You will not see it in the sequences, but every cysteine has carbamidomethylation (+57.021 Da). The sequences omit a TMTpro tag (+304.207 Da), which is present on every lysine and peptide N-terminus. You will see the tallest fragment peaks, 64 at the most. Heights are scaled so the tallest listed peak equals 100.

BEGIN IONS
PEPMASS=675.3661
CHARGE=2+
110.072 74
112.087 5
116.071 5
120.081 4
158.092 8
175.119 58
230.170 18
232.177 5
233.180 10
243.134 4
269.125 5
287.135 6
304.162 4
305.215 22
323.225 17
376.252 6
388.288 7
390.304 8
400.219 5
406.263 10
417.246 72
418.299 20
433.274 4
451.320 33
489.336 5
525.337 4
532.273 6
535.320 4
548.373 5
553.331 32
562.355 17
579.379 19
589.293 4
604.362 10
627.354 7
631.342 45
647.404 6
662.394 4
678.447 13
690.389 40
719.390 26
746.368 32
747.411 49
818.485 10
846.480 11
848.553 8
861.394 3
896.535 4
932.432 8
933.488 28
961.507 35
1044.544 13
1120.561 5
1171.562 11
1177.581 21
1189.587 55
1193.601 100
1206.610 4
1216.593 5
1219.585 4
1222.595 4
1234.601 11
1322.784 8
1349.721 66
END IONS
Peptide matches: {"LADDVDLER": "99%"}
Molecular formula: C51[13C]7H97N13[15N]2O21 | Theoretical neutral mass: 1348.7159 Da | Precursor mass error: +1.3 ppm | Explained intensity: 38% | Source protein: Transitional endoplasmic reticulum ATPase (LOC103049372, A0A9F5J2X7) | Protein positions: 398-406 | Taxon: Python bivittatus | Observed mass: 1348.718 Da
Fragment matches:
y1	175.119
y2	304.162
y3	417.246
y4	532.273
y5	631.342
y6	746.368
y7	861.394
y8	932.432
b1	418.299
b2	489.336
b3	604.362
b4	719.390
b6	933.488
y1-NH3	158.092
y2-NH3	287.135
y3-NH3	400.219
a1	390.304
p	1349.721
Imm-R-NH3	112.087
intact tag	305.215

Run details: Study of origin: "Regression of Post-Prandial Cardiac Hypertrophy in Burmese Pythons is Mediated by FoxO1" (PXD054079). Sample from Python bivittatus. Proteolysis: trypsin. MS used: Q Exactive HF-X. Fragments with a clear isotope pattern were recalculated as singly charged ions.